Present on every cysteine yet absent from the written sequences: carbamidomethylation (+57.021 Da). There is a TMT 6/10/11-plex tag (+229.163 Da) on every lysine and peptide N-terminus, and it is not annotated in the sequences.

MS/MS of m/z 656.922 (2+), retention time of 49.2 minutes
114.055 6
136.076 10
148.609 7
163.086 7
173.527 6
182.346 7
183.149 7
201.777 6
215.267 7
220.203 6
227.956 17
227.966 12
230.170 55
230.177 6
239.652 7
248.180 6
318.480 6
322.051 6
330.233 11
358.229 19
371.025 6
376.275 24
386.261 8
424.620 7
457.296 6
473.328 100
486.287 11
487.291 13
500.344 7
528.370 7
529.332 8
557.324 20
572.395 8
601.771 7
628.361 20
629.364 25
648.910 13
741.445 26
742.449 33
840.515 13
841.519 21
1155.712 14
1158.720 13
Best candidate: QQAALVPK
How sure: near certain
PTMs: only the fixed ones
Calculated monoisotopic mass: 1311.8280 Da
Explained intensity: 51%
Cleavages seen: 7 of 7
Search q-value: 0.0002
Protein match: Peptide deformylase (CG6482, Q9VGY2)
Neutral mass: 1311.829 Da
Residues the ladder does not order: none
Matched peaks: 230.170 = intact tag, 330.233 = a1, 358.229 = b1, 376.275 = y1, 473.328 = y2, 486.287 = b2, 529.332 = a3, 557.324 = b3, 572.395 = y3, 628.361 = b4, 741.445 = b5, 840.515 = b6

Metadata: In terms of species, the sample is from Drosophila melanogaster. Recorded for this sample: material: embryos; time: 18-24 h after egg laying; extract: anti-HA immunoprecipitation; mixed conditions: BRWD3-HA IP and Oregon-R control IP, 3 replicates each. The proteins were cleaved with trypsin. Mass spectrometer: Orbitrap Fusion. Fragmentation method: HCD.